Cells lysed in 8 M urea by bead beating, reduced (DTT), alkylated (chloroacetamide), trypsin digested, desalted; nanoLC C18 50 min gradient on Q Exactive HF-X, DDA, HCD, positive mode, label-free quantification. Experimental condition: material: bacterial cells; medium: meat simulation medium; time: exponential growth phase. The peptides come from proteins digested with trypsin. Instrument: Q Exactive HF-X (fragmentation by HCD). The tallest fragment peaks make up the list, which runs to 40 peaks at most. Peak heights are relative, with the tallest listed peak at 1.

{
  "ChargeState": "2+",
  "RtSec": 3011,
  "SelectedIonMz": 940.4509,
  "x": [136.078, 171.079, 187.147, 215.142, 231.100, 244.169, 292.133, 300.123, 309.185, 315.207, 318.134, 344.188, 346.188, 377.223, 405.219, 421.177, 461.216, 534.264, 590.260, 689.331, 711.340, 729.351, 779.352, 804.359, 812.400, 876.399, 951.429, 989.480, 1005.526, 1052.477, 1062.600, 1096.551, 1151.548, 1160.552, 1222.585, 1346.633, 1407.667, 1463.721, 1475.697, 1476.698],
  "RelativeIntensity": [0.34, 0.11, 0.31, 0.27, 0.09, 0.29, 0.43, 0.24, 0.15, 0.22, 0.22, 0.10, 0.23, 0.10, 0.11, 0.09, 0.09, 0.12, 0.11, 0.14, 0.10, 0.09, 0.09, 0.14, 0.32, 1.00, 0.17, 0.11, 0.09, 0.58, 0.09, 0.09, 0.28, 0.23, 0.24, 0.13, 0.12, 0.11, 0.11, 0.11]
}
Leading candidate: TLEEGQAVTFDVEDGNR
Chance of being right: 99%
Mods: none
Molecular formula: C78H122N22O32
Theoretical neutral mass: 1878.8595 Da
Share of listed intensity explained: 38%
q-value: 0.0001
Protein: Cold-shock protein (RAK27_16310, A0AAW9K9G6)
Precursor neutral mass: 1878.887 Da
Residues whose order the peaks leave open: T1-L2, G5-Q6, G15-R17
Peak annotations: y9 (1052.477), a2 (187.147), y10 (1151.548), b2 (215.142), y11 (1222.585), y3 (346.188), y8 (951.429), y7 (804.359), y6 (689.331), y13 (1407.667), y5 (590.260), b3 (344.188), b7-H2O (711.340), y4 (461.216), b7 (729.351)